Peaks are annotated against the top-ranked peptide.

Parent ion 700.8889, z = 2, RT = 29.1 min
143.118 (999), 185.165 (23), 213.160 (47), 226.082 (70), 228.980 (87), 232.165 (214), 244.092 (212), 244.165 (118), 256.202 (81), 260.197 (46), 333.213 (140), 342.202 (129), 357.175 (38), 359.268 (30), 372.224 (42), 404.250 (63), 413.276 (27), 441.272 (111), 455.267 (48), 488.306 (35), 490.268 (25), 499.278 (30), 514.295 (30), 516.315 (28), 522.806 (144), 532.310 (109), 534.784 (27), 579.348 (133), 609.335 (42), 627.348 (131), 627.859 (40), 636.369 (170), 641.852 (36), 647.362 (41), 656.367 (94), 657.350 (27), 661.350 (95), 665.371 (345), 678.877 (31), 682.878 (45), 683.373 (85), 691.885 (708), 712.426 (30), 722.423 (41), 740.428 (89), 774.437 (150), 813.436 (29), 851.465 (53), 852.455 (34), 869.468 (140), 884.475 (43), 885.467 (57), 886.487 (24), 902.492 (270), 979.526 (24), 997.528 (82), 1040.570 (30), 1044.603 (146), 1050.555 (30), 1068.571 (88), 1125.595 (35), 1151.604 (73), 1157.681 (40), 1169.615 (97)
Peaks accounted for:
691.885,parent-H2O²⁺
902.492,y_8
232.165,y_2
244.092,b_2
636.369,y_11²⁺
774.437,y_7
1044.603,y_9
522.806,y_9²⁺
869.468,b_7
333.213,y_3
579.348,y_10²⁺
627.348,b_5
244.165,internal TK(me)
532.310,y_5
1169.615,b_10
661.350,y_6
656.367,b_11²⁺
740.428,b_6
1068.571,b_9
997.528,b_8
256.202,internal LK(me)
1151.604,b_10-H2O
226.082,b_2-H2O
404.250,y_4
885.467,y_8-NH3
851.465,b_7-H2O
884.475,y_8-H2O
609.335,b_5-H2O
647.362,b_11-H2O²⁺
722.423,b_6-H2O
627.859,y_11-NH3²⁺
1157.681,y_10
357.175,b_3
852.455,b_7-NH3
1040.570,a_9
514.295,y_5-H2O
1050.555,b_9-H2O
534.784,b_9²⁺
490.268,b_8-H2O²⁺
979.526,b_8-H2O
ID: ENLK(me)QLEQATK(me)A (0.90)
Mods: methylation on K4 and methylation on K11 | Error: -2.7 ppm | Backbone bonds with an ion: 11 of 11 | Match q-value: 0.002 | Measured neutral mass: 1399.763 Da | Residues the ladder does not order: none

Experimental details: The sample: organism: Metallosphaera javensis; material: whole cells; treatment: none (host monoculture). The proteins were cleaved with trypsin. Measured on Orbitrap Exploris 480 (HCD).